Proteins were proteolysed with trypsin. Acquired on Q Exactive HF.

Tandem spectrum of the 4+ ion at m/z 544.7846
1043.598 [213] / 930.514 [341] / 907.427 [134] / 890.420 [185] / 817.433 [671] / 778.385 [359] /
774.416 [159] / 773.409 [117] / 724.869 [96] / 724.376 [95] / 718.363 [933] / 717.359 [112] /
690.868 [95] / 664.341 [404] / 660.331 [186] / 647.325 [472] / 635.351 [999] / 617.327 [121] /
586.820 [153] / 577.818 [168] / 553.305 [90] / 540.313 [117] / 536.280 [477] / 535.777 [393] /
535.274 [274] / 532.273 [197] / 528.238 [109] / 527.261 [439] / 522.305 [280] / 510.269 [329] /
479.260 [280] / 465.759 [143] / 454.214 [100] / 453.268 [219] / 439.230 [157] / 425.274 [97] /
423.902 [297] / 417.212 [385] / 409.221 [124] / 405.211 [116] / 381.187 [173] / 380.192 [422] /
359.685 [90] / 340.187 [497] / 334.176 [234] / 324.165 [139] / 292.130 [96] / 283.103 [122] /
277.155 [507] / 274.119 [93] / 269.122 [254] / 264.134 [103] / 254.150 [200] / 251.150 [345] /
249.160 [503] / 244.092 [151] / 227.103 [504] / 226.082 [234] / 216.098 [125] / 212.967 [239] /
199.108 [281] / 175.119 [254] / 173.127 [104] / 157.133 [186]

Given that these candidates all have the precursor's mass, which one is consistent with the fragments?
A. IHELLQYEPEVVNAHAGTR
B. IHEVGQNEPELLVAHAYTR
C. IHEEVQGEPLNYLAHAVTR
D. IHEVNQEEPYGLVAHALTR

IHEVGQNEPELLVAHAYTR, choice B.

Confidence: 0.99
Identified fragments: 175.119 -> y1 +R; 439.230 -> y3 +YT; 510.269 -> y4 +A; 647.325 -> y5 +H; 324.165 -> y5++; 718.363 -> y6 +A; 359.685 -> y6++; 817.433 -> y7 +V; 409.221 -> y7++; 930.514 -> y8 +L; 465.759 -> y8++; 1043.598 -> y9 +L; 522.305 -> y9++; 586.820 -> y10++ +E; 635.351 -> y11++ +P; 423.902 -> y11+++; 251.150 -> b2 +IH; 380.192 -> b3 +E; 479.260 -> b4 +V; 536.280 -> b5 +G; 664.341 -> b6 +Q; 778.385 -> b7 +N; 907.427 -> b8 +E; 454.214 -> b8++; 577.818 -> y10-H2O++; 690.868 -> y12-H2O++; 381.187 -> b7-NH3++; 199.108 -> int EP-CO; 216.098 -> int NE-CO; 226.082 -> int NE-H2O; 227.103 -> int EP; 244.092 -> int NE; 340.187 -> int PEL; 453.268 -> int PELL